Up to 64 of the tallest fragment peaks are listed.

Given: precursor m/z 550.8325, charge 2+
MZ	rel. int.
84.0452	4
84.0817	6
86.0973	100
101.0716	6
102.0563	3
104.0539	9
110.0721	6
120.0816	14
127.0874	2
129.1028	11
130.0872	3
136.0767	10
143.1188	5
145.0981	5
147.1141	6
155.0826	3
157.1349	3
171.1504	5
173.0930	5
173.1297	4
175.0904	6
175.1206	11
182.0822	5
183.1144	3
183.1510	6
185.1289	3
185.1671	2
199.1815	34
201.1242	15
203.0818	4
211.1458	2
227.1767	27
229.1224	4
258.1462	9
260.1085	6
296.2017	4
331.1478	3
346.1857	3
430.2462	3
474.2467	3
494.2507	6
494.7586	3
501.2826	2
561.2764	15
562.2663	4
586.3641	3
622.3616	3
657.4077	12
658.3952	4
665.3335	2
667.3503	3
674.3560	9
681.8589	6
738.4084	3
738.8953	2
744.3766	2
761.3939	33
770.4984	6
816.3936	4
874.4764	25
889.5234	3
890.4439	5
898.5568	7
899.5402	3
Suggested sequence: LLISLSQGNR
Confidence: 99%
Runners-up: none found
Elemental formula: C47H85N15O15; Error: +14.1 ppm; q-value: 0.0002; Order taken from the database: G8-N9
Interpreted peaks: imm Q-NH3 at 84.0452, imm L/I at 86.0973, imm Q at 101.0716, internal-IS-CO at 173.1297, y(1) at 175.1206, internal-IS-H2O at 183.1144, a(2) at 199.1815, internal-IS at 201.1242, b(2) at 227.1767, y(3) at 346.1857, y(4) at 474.2467, y(5) at 561.2764, y(6) at 674.3560, y(7)-NH3 at 744.3766, y(7) at 761.3939, y(8) at 874.4764

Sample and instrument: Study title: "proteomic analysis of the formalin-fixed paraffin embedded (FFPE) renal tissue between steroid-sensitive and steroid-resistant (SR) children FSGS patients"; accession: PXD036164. This sample is of Homo sapiens origin. Sample details: material: kidney biopsy, formalin-fixed paraffin-embedded; clinical group: focal segmental glomerulosclerosis (children). The digest was prepared with trypsin. Instrument: Q Exactive HF; fragmentation: HCD.